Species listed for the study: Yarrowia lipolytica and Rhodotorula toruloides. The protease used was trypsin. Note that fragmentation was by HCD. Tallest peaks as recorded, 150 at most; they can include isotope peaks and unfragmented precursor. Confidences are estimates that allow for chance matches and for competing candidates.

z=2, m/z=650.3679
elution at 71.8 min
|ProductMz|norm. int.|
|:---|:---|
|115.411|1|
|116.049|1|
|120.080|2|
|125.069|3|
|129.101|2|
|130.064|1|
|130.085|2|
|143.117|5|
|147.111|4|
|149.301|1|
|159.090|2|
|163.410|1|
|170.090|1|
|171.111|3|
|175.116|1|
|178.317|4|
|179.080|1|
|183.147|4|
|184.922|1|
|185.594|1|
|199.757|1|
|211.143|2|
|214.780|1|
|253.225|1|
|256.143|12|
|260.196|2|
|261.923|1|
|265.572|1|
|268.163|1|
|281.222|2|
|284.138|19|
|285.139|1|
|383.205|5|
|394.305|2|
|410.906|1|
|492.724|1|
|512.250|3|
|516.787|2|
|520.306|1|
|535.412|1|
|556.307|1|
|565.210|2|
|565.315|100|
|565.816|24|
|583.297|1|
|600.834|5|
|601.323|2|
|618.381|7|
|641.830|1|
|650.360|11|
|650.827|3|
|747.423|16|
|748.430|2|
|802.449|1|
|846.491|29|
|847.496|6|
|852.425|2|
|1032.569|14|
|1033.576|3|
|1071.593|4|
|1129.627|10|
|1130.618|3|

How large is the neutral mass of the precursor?
It is 1298.721 Da, since (m/z − 1.00728) × 2 gives that value.

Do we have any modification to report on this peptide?
No reportable modification.

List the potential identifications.
  VAPWVEGTSLLK (99%)

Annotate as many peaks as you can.
147.11 y_1
260.20 y_2
618.38 y_6
747.42 y_7
846.49 y_8
1032.57 y_9
516.79 y_9^2+
1129.63 y_10
565.32 y_10^2+
600.83 y_11^2+
171.11 b_2
268.16 b_3
129.10 y_1-18
130.09 y_1-17
556.31 y_10-18^2+
143.12 a_2
256.14 internal PW-28
284.14 internal PW
383.21 internal PWV
512.25 internal PWVE
159.09 imm W
285.14 internal PW isotope
565.82 y_10^2+ isotope
748.43 y_7 isotope
847.50 y_8 isotope
1033.58 y_9 isotope

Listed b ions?
b2 and b3.

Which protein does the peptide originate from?
Eukaryotic peptide chain release factor GTP-binding subunit (AAT19DRAFT_9598, A0A2T0A2M1, Rhodotorula toruloides), residues 485 to 496; the same sequence is also encoded elsewhere (other genes: 1).